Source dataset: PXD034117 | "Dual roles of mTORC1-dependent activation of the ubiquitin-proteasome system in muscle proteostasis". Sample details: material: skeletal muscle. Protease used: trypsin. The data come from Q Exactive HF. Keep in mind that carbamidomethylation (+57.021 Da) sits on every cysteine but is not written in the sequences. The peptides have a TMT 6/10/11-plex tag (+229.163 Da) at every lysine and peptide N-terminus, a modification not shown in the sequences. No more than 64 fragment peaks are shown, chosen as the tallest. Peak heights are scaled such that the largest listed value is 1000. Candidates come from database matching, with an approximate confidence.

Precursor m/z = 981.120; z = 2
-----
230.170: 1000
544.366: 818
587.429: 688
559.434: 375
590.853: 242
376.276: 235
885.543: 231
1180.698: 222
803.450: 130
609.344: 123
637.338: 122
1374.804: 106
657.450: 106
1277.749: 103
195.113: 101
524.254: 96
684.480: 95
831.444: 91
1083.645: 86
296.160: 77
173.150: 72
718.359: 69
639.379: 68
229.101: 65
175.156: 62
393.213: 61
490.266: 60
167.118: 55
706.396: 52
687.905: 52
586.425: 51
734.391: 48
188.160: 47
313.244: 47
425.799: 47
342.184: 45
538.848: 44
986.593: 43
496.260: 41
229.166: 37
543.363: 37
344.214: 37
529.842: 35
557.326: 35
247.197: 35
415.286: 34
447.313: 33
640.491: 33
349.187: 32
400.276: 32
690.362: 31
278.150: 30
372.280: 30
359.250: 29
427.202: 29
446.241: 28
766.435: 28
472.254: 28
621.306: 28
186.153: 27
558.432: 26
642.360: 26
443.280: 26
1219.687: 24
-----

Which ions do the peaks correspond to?
y1+ (376.276); y2+ (447.313); y3+ (544.366); y4+ (657.450); y6+ (885.543); y6++ (443.280); y7+ (986.593); y8+ (1083.645); y9+ (1180.698); y9++ (590.853); y10+ (1277.749); y10++ (639.379); y11+ (1374.804); y11++ (687.905); b1+ (587.429); b2+ (684.480); b6++ (538.848); y1-NH3+ (359.250); b6-H2O++ (529.842); a1+ (559.434); internal PP-CO (167.118); internal PP (195.113); internal PM (229.101); internal PPT-H2O (278.150); internal PPT (296.160); internal PMI (342.184); internal PPPT (393.213); internal PTPM (427.202); internal PPPPT (490.266); internal PPTPM (524.254); internal PPPTPM (621.306); internal PPTPMI (637.338); whole tag (230.170)

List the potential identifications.
1. KPPPPTPMIPAK (very high)

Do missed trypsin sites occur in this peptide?
Count: 0.

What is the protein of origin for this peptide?
Titin (Ttn, A2ASS6), residues 9900 to 9911.

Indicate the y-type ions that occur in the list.
y1, y2, y3, y4, y6, y7, y8, y9, y10 and y11.